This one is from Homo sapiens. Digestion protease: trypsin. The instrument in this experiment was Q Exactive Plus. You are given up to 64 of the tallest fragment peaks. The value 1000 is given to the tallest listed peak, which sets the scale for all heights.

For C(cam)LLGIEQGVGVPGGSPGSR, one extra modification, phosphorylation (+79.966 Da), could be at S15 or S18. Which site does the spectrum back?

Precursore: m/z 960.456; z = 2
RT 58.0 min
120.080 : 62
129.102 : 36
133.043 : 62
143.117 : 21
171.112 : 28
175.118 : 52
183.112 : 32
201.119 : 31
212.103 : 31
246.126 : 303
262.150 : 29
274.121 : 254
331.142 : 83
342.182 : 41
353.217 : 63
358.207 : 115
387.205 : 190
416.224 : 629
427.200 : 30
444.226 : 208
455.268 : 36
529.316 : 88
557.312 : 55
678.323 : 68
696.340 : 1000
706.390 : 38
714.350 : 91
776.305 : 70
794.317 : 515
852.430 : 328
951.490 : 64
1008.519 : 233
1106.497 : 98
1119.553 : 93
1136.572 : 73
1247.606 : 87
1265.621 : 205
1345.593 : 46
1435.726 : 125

On the basis of y(2) at 262.150 and y(4) at 416.224, the site that fits is S15, not S18. site: S15 | peptide: C(cam)LLGIEQGVGVPGGS(ph)PGSR.

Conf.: confident, 99%
Peak identities: 696.340 y(8)-H3PO4, 416.224 y(4), 794.317 y(8), 852.430 y(10)-H3PO4, 246.126 a(2), 274.121 b(2), 1008.519 y(12)-H3PO4, 444.226 b(4), 1265.621 y(14)-H3PO4, 387.205 b(3), 1435.726 y(16)-H3PO4, 1106.497 y(12), 529.316 a(5), 1136.572 y(13)-H3PO4, 776.305 y(8)-H2O, 951.490 y(11)-H3PO4, 353.217 internal VGVP, 133.043 a(1), 557.312 b(5), 175.118 y(1), 1345.593 y(14)-H2O, 212.103 internal PGG, 262.150 y(2), 171.112 internal LG, 143.117 internal LG-CO